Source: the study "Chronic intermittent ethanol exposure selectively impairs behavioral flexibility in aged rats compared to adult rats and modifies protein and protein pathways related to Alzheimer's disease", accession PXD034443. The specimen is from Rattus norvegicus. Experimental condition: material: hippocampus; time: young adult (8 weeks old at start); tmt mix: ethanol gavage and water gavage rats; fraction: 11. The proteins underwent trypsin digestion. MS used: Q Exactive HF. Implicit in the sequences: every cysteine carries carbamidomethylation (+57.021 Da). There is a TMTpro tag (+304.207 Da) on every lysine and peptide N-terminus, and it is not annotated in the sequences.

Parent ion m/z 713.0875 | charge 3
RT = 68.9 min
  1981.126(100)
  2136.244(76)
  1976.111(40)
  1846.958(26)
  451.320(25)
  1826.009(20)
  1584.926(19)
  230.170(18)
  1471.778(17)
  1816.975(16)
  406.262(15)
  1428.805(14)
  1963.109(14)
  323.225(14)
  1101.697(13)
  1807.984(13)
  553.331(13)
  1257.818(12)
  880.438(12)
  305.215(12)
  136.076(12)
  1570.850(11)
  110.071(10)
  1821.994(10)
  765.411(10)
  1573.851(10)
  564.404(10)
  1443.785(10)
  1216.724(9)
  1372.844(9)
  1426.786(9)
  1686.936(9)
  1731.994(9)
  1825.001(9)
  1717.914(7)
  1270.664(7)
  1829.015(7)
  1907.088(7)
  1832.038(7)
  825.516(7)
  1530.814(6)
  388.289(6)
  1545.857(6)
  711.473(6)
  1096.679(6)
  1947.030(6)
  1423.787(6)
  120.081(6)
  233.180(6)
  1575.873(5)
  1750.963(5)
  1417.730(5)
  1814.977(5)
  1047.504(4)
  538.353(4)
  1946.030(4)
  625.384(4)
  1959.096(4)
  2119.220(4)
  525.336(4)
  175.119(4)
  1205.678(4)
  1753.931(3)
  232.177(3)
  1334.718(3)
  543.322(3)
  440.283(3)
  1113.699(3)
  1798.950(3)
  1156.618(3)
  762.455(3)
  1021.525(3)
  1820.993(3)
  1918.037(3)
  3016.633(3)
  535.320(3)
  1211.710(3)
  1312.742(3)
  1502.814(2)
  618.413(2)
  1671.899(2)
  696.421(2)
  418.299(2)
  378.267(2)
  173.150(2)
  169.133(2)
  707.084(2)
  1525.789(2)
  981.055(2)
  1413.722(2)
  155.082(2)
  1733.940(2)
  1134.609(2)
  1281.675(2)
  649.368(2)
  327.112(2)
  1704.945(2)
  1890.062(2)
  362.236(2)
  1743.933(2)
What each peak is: Imm-F = 120.081; tag ion = 305.215; a1 = 378.267; b1 = 406.262; y1 = 451.320; a2 = 525.336; b2-H2O = 535.320; b2 = 553.331; y2 = 564.404; precursor-H2O 3+ = 707.084; y3 = 711.473; b4 = 765.411; y4 = 825.516; b5 = 880.438; int. PDDKNF = 1021.525; y5 = 1257.818; b6 = 1312.742; y6 = 1372.844; b7 = 1426.786; a8 = 1545.857; b8 = 1573.851; y8 = 1584.926; b9 = 1686.936; y9 = 1731.994
ID: TFPDDKNFLK (0.99)
Matched intensity: 25% | Backbone bonds with an ion: 8 of 9 | Source protein: Neuropilin-2 (Nrp2, O35276) | Residues: 679-688 | Protein's organism: Rattus norvegicus | Observed mass: 2136.241 Da | Order not shown by the fragments: P3-D4